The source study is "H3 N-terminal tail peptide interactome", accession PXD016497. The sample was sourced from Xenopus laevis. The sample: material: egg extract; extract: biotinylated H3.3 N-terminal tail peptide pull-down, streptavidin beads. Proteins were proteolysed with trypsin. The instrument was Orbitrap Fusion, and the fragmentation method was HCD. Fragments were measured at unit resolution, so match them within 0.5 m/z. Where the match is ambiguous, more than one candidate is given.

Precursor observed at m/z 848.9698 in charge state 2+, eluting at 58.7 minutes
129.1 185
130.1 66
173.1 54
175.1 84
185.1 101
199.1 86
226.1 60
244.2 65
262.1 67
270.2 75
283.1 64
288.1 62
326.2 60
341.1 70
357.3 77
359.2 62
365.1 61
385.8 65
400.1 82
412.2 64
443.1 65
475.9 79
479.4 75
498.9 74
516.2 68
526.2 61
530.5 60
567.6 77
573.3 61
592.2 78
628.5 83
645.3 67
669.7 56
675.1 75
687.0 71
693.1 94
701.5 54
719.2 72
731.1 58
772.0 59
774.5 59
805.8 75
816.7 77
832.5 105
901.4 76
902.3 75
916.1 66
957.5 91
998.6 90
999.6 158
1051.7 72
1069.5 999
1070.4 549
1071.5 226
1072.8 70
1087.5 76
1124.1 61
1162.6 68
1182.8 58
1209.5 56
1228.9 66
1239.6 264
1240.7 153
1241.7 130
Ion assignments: y1+ +R = 175.1, y2+ +S = 262.1, y8+ = 901.4, y10+ +PA = 1069.5, y12+ +GL = 1239.6, b3+ +LSS = 288.1, b4+ +A = 359.2, b7+ +VGL = 628.5, y3-H2O+ = 357.3, b3-H2O+ = 270.2, b4-H2O+ = 341.1, a2+ = 173.1, y10+ M+1 = 1070.4, y12+ M+1 = 1240.7
Proposed peptides:
1) LSSAVGLPAQVANNISR [high]
Mods: none
Formula: C72H125N23O24
Precursor error: -1.0 ppm
Cleavages seen: 7 of 16
Order taken from the database: L1-S3, G6-L7, P8-A9, Q10-I15